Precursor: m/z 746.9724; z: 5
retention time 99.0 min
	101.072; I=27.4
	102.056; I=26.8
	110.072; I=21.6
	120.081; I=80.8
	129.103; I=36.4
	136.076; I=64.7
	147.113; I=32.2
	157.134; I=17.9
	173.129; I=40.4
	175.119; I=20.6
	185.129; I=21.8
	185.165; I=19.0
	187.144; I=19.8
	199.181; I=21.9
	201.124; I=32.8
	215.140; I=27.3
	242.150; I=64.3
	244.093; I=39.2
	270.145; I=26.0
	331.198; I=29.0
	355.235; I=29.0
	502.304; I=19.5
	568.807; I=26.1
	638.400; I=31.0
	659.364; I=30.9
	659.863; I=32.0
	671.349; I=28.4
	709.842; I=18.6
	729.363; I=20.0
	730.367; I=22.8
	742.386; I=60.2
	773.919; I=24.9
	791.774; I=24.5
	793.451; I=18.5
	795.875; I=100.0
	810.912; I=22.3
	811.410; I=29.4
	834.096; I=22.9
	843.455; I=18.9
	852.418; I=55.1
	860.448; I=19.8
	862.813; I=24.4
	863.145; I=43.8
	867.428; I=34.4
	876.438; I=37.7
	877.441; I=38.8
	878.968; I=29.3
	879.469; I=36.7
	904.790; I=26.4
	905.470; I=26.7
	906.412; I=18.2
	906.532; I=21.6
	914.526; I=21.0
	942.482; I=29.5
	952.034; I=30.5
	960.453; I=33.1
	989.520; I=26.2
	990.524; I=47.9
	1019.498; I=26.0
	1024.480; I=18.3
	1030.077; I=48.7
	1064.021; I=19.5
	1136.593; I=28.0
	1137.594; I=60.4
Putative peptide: LTC[Carbamidomethyl]ADTTAALLTSHLLQSEIGDYDETLDREHLK selected as M+1
Certainty: 90%
Mods: carbamidomethylation on C3; Molecular formula: C159H257N43O58S; Theoretical neutral mass: 3728.8203 Da; Intensity explained: 27%; Bonds covered: 8 of 32; Protein's organism: Homo sapiens; Observed mass: 3729.826 Da (M+1 peak); Order taken from the database: L1-T2, C3-A9, L11-L16, S18-E19, G21-L32
Ions assigned: Q immonium 101.072 | E immonium 102.056 | H immonium 110.072 | y1-H2O 129.103 | Y immonium 136.076 | y1 147.113 | a2 187.144 | b2 215.140 | int LLQ 355.235 | y13++ 795.875 | y14++ 852.418 | y23+++ 904.790 | y24+++ 942.482 | y16++ 960.453 | y17++ 1024.480

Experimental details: The sample derives from Homo sapiens. Conditions of this sample: material: bladder tissue; method: LC-MS/MS, Q Exactive HF. Enzyme: trypsin. Tandem mass spectra were obtained by HCD.